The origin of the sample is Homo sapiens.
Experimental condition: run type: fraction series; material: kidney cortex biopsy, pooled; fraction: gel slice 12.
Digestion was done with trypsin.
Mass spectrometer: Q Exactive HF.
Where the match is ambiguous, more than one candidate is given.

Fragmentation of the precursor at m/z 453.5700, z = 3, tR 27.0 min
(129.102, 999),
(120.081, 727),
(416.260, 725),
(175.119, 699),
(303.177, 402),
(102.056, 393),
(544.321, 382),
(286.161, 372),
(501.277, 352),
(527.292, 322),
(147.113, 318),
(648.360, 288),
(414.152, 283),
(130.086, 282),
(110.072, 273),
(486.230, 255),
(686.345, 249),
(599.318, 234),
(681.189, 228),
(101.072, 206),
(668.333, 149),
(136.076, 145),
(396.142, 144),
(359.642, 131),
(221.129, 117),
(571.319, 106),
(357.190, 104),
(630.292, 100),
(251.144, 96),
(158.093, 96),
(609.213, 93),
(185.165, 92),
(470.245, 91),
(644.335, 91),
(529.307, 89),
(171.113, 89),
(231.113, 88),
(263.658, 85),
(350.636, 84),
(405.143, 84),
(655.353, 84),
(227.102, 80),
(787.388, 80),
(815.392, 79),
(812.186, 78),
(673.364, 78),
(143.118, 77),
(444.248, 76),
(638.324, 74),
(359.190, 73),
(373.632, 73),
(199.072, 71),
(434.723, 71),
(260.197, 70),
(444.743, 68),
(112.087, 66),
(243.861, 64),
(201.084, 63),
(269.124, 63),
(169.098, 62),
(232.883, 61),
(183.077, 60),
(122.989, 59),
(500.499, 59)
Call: AERELSEQIQR [90%]
Theoretical neutral mass: 1357.6950 Da | Precursor mass error: -5.0 ppm | Backbone bonds with an ion: 10 of 10 | Order taken from the database: none
Peak identities: 175.119 is y1 +R; 303.177 is y2 +Q; 416.260 is y3 +I; 544.321 is y4 +Q; 673.364 is y5 +E; 644.335 is y10(2+); 201.084 is b2 +AE; 357.190 is b3 +R; 486.230 is b4 +E; 599.318 is b5 +L; 686.345 is b6 +S; 815.392 is b7 +E; 158.093 is y1-NH3; 527.292 is y4-NH3; 655.353 is y5-H2O; 183.077 is b2-H2O; 668.333 is b6-H2O; 571.319 is a5; 101.072 is immonium Q; 102.056 is immonium E; 112.087 is immonium R-NH3